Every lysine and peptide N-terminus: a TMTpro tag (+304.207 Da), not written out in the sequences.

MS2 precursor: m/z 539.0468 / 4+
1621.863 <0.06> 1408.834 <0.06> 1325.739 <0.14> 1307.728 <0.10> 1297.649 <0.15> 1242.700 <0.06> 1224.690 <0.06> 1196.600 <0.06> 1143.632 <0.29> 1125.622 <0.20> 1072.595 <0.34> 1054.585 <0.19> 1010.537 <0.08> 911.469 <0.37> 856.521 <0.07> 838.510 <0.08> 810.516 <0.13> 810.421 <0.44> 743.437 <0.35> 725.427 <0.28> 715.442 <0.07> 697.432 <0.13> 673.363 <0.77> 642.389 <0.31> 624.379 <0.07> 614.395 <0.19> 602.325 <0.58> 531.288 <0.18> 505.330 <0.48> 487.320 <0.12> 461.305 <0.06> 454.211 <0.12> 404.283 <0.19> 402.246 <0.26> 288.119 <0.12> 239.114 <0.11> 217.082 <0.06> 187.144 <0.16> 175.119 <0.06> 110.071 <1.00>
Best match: VTHTITDAVTHAAEGLGR
Est. probability: 99%
Modifications: only the fixed ones; Calculated mass: 2152.1561 Da; Error: +0.9 ppm; Explained intensity: 90%; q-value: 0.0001; Measured neutral mass: 2152.158 Da; Order not fixed by the main ion series: G15-G17
Ions assigned: imm(H) (110.071), y7 (673.363), y6 (602.325), b2 (505.330), y8 (810.421), y9 (911.469), b4 (743.437), b7 (1072.595), b3 (642.389), b8 (1143.632), b4-H2O (725.427), y4 (402.246), b8-H2O (1125.622), b1 (404.283), a3 (614.395), b7-H2O (1054.585), y5 (531.288), y13 (1297.649), b10-H2O (1325.739), b2-H2O (487.320), int TDA (288.119), int TH (239.114), y10 (1010.537), b5-H2O (838.510), a4 (715.442), b3-H2O (624.379), b5 (856.521), y12 (1196.600), int TD (217.082), y1 (175.119), b9 (1242.700), b9-H2O (1224.690)

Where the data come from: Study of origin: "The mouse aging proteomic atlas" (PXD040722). Source organism: Mus musculus. The proteins had been digested by trypsin. The spectra were recorded on Orbitrap Fusion Lumos.